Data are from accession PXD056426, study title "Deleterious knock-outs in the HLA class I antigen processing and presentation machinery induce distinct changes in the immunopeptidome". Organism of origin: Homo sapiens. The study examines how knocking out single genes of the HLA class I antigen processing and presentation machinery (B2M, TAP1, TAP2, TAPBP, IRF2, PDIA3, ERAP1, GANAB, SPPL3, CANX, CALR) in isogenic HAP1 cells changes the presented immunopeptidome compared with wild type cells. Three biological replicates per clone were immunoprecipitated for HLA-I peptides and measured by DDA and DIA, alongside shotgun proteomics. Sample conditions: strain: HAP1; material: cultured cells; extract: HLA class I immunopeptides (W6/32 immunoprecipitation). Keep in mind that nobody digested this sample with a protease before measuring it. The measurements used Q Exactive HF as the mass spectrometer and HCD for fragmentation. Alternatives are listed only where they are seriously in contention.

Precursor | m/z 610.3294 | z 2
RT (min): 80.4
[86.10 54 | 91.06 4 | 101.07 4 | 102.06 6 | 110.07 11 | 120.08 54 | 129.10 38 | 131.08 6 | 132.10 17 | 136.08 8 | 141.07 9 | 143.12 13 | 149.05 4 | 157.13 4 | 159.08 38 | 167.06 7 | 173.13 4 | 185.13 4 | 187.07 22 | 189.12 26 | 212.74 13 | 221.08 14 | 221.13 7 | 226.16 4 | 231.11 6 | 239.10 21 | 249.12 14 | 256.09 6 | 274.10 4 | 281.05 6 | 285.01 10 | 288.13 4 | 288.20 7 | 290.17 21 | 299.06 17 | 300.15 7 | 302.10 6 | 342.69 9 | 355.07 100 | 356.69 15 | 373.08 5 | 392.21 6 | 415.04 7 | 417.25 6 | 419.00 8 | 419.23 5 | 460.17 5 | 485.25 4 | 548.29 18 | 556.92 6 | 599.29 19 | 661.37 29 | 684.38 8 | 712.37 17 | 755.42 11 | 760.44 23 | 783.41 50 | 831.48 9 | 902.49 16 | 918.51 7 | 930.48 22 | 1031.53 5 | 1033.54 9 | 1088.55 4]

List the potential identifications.
REAQNLAFTGL
Confidence in the match: firm, 99%

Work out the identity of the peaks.
132.10 y1; 189.12 y2; 290.17 y3; 485.25 b4; 599.29 b5; 300.15 b5++; 712.37 b6; 356.69 b6++; 783.41 b7; 392.21 b7++; 930.48 b8; 1031.53 b9; 1088.55 b10; 419.23 y4-H2O; 684.38 a6; 755.42 a7; 902.49 a8; 86.10 imm L/I; 101.07 imm Q; 102.06 imm E; 120.08 imm F
Probable second peptide in the scan: GEDSAVLMERL, 2+, precursor 610.30. Ions: 187.07 b2; 288.20 y2; 302.10 b3; 417.25 y3; 460.17 b5; 548.29 y4; 661.37 y5; 760.44 y6; 831.48 y7; 918.51 y8; 1033.54 y9